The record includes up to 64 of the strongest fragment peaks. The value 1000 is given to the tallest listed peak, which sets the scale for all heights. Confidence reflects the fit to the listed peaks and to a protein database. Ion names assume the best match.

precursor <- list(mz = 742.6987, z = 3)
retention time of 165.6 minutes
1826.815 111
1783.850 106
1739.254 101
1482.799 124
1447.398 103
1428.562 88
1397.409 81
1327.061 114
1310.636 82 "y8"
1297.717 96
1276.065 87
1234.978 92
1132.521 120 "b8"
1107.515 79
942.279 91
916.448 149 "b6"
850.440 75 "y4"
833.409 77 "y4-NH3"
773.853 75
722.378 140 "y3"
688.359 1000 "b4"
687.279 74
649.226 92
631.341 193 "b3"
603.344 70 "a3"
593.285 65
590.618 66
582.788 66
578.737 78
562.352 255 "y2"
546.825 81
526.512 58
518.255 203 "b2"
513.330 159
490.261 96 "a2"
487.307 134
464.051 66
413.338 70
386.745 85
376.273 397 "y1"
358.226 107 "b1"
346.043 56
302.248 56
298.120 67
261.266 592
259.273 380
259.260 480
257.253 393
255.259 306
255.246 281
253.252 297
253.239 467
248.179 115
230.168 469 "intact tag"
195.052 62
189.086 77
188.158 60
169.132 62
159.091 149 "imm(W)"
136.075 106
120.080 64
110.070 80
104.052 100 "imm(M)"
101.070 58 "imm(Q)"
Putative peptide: (+229.16)-QC(+57.02)LGPMSELMQC(+57.02)WK(+229.16), confident, 99%
Precursor error: -5.8 ppm | Intensity explained: 37% | Bonds covered: 10 of 13 | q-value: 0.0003 | From protein: CHCH domain-containing protein (MGAL_10B006319, A0A8B6CXH7) | Position in protein: 51-64 | Neutral mass: 2225.074 Da

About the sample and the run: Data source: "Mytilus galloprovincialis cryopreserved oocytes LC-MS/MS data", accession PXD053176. Species of origin: Mytilus galloprovincialis. Sample conditions: material: oocytes; multiplexed conditions: seawater control, DMSO 1.5 M, ethylene glycol 1.5 M, each cryoprotectant with flash freezing or monitored slow freezing; fraction: 7. For digestion, trypsin was used. These spectra were measured on LTQ Orbitrap Elite.